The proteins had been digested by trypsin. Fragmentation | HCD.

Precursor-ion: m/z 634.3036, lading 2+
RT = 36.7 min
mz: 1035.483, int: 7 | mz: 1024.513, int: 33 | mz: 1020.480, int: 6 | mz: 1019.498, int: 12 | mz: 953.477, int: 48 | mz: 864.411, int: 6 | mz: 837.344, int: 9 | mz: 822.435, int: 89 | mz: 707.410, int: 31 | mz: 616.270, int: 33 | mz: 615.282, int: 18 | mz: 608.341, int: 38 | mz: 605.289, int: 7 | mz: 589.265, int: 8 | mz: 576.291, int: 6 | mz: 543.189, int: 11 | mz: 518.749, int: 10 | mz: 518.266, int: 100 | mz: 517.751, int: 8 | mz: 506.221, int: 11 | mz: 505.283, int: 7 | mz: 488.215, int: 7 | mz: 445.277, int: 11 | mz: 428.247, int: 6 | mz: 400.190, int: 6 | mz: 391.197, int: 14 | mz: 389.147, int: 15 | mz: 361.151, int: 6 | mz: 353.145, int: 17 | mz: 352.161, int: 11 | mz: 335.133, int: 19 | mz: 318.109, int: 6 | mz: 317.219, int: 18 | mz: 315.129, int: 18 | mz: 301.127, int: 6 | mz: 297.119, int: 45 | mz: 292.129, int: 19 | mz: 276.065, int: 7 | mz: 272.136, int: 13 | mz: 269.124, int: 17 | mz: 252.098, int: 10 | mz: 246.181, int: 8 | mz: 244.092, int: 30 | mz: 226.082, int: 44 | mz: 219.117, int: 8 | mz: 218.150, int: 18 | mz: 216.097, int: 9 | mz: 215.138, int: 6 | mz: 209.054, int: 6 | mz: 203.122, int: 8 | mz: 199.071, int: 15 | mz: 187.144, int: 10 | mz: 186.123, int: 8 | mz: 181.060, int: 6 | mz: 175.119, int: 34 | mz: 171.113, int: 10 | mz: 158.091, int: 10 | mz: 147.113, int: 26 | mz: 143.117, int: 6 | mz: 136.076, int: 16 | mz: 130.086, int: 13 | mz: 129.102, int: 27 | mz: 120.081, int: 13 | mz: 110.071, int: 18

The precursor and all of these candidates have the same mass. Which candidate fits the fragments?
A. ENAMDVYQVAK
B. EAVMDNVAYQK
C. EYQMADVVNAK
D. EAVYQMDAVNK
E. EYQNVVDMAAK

Option A.

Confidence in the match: 0.99
Ion assignments: y7 822.435; y8 953.477; b3-H2O 297.119; b2-H2O 226.082; y5 608.341; y9 1024.513; y6 707.410; b2 244.092; y1-H2O 129.102; y1 147.113; int(YQ) 292.129; y3 317.219; b3 315.129; y2 218.150; imm. Y 136.076; int(VYQ) 391.197; y1-NH3 130.086; int(DVYQ) 506.221; b5-H2O 543.189; y4 445.277; int(VA) 171.113; a2 216.097; int(VA-CO) 143.117; y4-NH3 428.247